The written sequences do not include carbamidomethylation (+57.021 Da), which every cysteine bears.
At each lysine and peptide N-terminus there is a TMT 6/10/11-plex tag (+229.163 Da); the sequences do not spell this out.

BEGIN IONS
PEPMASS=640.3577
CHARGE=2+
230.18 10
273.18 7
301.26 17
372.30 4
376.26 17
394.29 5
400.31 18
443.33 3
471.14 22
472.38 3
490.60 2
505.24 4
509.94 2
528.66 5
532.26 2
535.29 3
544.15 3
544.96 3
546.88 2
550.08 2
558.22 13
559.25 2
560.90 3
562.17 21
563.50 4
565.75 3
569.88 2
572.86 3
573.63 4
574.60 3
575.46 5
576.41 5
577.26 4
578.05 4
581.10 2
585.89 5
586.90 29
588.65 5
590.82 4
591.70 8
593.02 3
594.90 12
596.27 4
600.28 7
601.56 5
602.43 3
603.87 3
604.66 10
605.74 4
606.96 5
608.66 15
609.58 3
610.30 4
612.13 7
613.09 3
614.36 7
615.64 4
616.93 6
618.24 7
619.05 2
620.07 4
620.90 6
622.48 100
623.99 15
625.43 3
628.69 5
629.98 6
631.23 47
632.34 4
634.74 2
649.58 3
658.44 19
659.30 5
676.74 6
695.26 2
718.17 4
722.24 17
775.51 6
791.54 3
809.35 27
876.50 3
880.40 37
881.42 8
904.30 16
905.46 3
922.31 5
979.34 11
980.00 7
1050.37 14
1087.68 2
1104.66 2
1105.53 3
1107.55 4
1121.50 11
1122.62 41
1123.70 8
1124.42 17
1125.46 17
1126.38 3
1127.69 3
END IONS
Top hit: AVASCGEK (0.99)
Mods: only the fixed ones; Formula: C48[13C]8H96N12[15N]2O17S; Calculated monoisotopic mass: 1278.7008 Da; Precursor error: +0.1 ppm; Intensity explained: 33%; Bond coverage: 7 of 7; From protein: GDP-Man:Man(3)GlcNAc(2)-PP-Dol alpha-1,2-mannosyltransferase (ALG11, P53954); Location: 62-69; Species: Saccharomyces cerevisiae; Measured neutral mass: 1278.701 Da; Order not fixed by the main ion series: none
Peak annotations:
631.23  parent-H2O 2+
880.40  y6
809.35  y5
471.14  b3
562.17  y3
400.31  b2
722.24  y4
376.26  y1
301.26  b1
904.30  b7
558.22  b4
979.34  y7
881.42  y6 isotope
273.18  a1
718.17  b5
505.24  y2
905.46  b7 isotope
559.25  b4 isotope

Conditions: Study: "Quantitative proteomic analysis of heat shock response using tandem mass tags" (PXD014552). Sample: Saccharomyces cerevisiae. The sample: run type: fraction series; method: TMT 2-plex, multinotch SPS-MS3, Orbitrap Fusion; fraction: fraction 16. MS2 resolution: low (0.5 m/z tolerance).